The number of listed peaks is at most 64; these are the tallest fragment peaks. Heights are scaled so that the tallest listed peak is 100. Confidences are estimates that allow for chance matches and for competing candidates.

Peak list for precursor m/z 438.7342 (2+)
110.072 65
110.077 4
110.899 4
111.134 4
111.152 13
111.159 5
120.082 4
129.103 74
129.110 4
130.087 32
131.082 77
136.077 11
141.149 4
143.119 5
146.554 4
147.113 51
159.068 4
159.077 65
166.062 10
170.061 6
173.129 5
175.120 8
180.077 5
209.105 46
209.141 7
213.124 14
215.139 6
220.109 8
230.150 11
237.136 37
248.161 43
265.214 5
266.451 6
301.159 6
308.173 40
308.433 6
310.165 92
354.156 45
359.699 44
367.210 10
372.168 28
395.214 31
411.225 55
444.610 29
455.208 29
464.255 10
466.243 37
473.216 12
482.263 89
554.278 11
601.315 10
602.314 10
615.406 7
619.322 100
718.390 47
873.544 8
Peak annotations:
  147.113 y1 +K
  248.161 y2 +T
  411.225 y3 +Y
  482.263 y4 +A
  619.322 y5 +H
  310.165 y5++
  718.390 y6 +V
  359.699 y6++
  395.214 y7++ +A
  159.077 b2 +SA
  466.243 b5 +VHA
  129.103 y1-H2O
  130.087 y1-NH3
  464.255 y4-H2O
  601.315 y5-H2O
  301.159 y5-H2O++
  131.082 a2
  230.150 a3
  209.105 internal HA
  209.141 internal VH-CO
  237.136 internal VH
  308.173 internal AVH
  372.168 internal HAY
  473.216 internal HAYT
  110.072 imm(H)
  136.077 imm(Y)
Suggested sequence: SAVHAYTK (near certain, 99%)
Cleavages seen: 7 of 7
Protein: Gamma-tubulin complex component 3 (TUBGCP3, Q96CW5)
Protein positions: 398-405
Taxon: Homo sapiens

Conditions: The sample material stems from Homo sapiens. Fragmentation was carried out by HCD.